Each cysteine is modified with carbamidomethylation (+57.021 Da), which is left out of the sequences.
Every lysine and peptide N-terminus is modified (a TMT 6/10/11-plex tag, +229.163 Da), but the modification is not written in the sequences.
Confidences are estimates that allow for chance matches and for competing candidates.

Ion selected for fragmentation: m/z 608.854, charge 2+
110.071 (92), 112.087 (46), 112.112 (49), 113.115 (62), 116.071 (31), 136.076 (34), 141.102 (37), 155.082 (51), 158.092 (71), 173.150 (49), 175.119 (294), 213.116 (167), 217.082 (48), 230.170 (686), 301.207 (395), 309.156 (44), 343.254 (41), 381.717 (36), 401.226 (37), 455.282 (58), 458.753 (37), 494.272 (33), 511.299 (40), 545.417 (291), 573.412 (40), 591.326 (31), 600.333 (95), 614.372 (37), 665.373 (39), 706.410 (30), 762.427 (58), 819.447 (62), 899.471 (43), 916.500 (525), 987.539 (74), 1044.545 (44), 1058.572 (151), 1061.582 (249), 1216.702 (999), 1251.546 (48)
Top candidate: APGPGPPPAAR (prob. 99%)
PTMs: only the fixed ones
Formula: C52[13C]4H90N15[15N]O14
Calculated mass: 1215.6927 Da
Cleavages seen: 6 of 10
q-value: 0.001
Source protein: Phosphatidylinositol 3-kinase regulatory subunit beta (PIK3R2, O00459)
Protein positions: 718-728
Taxon: Homo sapiens
Observed mass: 1215.693 Da
Order not shown by the fragments: G5-P6, P7-A10
Fragment annotation:
112.09: R-NH3 immonium
158.09: y1-NH3
175.12: y1
230.17: cleaved tag
301.21: b1
309.16: int(PGPG)
381.72: y8(2+)
455.28: b3
458.75: y10(2+)
494.27: y5-NH3
511.30: y5
591.33: y6-NH3
665.37: y7
706.41: b6
762.43: y8
819.45: y9
899.47: y10-NH3
916.50: y10
1216.70: precursor

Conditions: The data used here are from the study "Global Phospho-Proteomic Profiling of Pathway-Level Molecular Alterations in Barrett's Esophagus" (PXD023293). The sample comes from Homo sapiens. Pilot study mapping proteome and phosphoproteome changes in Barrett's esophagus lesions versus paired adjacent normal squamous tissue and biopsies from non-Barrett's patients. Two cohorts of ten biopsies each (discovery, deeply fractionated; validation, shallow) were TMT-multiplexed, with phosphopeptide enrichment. Recorded for this sample: material: esophageal biopsy; multiplexed: Barrett's esophagus, paired adjacent normal and non-Barrett's control biopsies. The peptides come from proteins digested with trypsin. Which instrument? Q Exactive HF-X. The peak lists were processed by MaxQuant, which moves fragments of known charge to their 1+ m/z.